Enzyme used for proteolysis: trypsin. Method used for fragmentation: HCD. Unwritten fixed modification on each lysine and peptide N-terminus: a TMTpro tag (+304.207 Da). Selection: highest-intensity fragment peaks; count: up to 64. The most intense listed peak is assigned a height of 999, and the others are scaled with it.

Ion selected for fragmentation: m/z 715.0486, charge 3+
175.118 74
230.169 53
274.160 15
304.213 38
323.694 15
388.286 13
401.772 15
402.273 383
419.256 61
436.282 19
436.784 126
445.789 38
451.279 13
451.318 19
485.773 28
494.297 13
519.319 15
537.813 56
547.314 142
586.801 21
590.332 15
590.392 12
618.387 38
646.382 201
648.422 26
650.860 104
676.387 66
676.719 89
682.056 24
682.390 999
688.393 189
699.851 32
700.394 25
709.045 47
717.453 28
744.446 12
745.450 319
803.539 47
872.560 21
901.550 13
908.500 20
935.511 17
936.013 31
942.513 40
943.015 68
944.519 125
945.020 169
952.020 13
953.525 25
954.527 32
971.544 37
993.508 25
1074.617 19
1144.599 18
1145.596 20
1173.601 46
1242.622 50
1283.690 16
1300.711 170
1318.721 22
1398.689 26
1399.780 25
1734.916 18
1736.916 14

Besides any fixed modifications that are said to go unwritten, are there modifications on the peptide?
Yes, the peptide carries phosphorylation on S9.

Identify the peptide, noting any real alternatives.
NQVVPESDS(ph)PVKR (confidence 0.99)

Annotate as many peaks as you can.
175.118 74 y1
230.169 53 ?
274.160 15 ?
304.213 38 y2++
323.694 15 ?
388.286 13 ?
401.772 15 ?
402.273 383 y4++
419.256 61 b1
436.282 19 ?
436.784 126 y5-H3PO4++
445.789 38 ?
451.279 13 ?
451.318 19 ?
485.773 28 y5++
494.297 13 y6-H3PO4++
519.319 15 a2
537.813 56 y7-H3PO4++
547.314 142 b2
586.801 21 y7++
590.332 15 ?
590.392 12 y2-NH3
618.387 38 a3
646.382 201 b3
648.422 26 ?
650.860 104 y9-H3PO4++
676.387 66 ?
676.719 89 ?
682.056 24 ?
682.390 999 parent-H3PO4+++
688.393 189 ?
699.851 32 y9++
700.394 25 y10-H3PO4++
709.045 47 parent-H2O+++
717.453 28 a4
744.446 12 ?
745.450 319 b4
803.539 47 y4
872.560 21 y5-H3PO4
901.550 13 ?
908.500 20 ?
935.511 17 ?
936.013 31 ?
942.513 40 ?
943.015 68 ?
944.519 125 ?
945.020 169 ?
952.020 13 ?
953.525 25 b6-H2O
954.527 32 ?
971.544 37 b6
993.508 25 ?
1074.617 19 y7-H3PO4
1144.599 18 ?
1145.596 20 ?
1173.601 46 b8
1242.622 50 b9-H3PO4
1283.690 16 ?
1300.711 170 y9-H3PO4
1318.721 22 ?
1398.689 26 y9
1399.780 25 y10-H3PO4
1734.916 18 ?
1736.916 14 ?